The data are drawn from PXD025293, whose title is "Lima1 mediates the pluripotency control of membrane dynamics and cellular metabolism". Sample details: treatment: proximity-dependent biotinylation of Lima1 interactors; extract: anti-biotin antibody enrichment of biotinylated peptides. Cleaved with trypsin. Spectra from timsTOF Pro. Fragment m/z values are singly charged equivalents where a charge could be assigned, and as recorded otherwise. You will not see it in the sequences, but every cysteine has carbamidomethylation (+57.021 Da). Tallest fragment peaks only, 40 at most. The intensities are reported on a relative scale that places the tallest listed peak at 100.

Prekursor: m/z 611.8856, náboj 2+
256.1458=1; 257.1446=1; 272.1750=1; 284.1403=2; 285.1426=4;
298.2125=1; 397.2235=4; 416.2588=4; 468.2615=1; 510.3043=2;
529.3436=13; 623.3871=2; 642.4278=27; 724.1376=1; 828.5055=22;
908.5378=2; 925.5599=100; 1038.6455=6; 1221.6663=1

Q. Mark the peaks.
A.
| m/z | ion |
|---|---|
| 416.26 | y3 |
| 529.34 | y4 |
| 642.43 | y5 |
| 828.51 | y6 |
| 925.56 | y7 |
| 1038.65 | y8 |
| 298.21 | b3 |
| 908.54 | y7-NH3 |
| 256.15 | PW-CO internal |
| 284.14 | PW internal |
| 397.22 | LPW internal |
| 510.30 | LLPW internal |
| 623.39 | PWLLL internal |

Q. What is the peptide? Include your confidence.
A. ALLPWLLLQR - 0.99

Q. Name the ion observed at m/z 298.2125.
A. At m/z 298.2125 the ion is b3, which denotes the first 3 residues (ALL), charge 1+.

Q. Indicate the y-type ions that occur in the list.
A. y3, y4, y5, y6, y7 and y8.

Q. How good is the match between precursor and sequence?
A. Calc. m/z 611.8872, error -2.5 ppm.